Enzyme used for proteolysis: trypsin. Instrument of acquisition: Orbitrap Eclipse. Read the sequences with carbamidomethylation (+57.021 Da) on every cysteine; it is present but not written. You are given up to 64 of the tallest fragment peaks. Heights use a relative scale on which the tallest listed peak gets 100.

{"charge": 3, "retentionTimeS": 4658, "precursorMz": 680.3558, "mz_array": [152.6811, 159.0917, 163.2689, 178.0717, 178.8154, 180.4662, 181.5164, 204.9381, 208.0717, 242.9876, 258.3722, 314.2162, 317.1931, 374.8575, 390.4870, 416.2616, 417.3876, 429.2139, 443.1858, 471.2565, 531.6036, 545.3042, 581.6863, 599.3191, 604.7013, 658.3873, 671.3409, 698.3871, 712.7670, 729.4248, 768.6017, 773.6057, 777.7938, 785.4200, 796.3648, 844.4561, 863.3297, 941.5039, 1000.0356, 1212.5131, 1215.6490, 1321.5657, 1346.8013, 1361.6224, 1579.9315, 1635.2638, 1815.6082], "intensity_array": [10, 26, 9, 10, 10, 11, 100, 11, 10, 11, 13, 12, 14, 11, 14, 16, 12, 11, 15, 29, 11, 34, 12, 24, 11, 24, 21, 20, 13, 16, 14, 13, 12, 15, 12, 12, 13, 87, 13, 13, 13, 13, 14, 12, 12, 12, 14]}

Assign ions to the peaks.
317.1931	y3 +AAR
416.2616	y4 +V
545.3042	y5 +E
658.3873	y6 +L
729.4248	y7 +A
844.4561	y8 +D
941.5039	y9 +P
471.2565	y9++
671.3409	y13++
599.3191	b5
698.3871	b6 +V
785.4200	b7 +S
429.2139	internal-LWE
159.0917	W immonium

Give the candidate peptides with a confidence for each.
1) GLWELVSGQQPDALEVAAR (confidence 0.99)